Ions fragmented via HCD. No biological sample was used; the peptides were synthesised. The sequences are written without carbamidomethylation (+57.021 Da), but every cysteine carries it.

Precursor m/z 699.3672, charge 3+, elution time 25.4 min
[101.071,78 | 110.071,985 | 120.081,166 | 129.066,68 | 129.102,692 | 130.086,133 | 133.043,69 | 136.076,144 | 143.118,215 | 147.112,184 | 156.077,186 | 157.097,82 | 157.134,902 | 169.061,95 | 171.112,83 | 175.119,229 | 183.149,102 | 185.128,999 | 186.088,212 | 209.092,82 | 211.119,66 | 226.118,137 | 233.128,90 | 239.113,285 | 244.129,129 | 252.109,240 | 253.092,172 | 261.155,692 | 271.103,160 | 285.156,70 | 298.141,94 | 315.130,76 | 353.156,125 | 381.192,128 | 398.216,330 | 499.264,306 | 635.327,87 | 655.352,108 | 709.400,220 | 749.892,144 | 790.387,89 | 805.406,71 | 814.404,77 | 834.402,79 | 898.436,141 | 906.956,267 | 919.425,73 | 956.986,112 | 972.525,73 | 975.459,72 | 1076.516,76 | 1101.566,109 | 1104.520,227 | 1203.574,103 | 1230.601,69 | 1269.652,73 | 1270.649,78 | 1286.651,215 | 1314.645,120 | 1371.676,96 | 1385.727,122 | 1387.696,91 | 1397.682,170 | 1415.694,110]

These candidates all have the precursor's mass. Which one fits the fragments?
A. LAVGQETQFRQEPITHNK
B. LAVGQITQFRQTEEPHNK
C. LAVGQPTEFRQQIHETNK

It's A: LAVGQETQFRQEPITHNK. Matched b and y ion counts: 12 for A, 6 for B and 6 for C.

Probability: 99%
Annotation: 147.11 y1, 261.16 y2, 398.22 y3, 499.26 y4, 709.40 y6, 1269.65 y10, 635.33 y10²⁺, 749.89 y12²⁺, 814.40 y13²⁺, 906.96 y15²⁺, 185.13 b2, 1387.70 b12, 129.10 y1-H2O, 130.09 y1-NH3, 244.13 y2-NH3, 381.19 y3-NH3, 805.41 y13-H2O²⁺, 898.44 y15-NH3²⁺, 157.13 a2, 143.12 int AV-CO, 157.10 int VG, 171.11 int AV, 186.09 int GQ, 211.12 int TH-CO, 239.11 int TH, 252.11 int HN, 285.16 int VGQ, 315.13 int GQE, 353.16 int THN, 101.07 imm Q, 110.07 imm H, 120.08 imm F, 1270.65 y10 isotope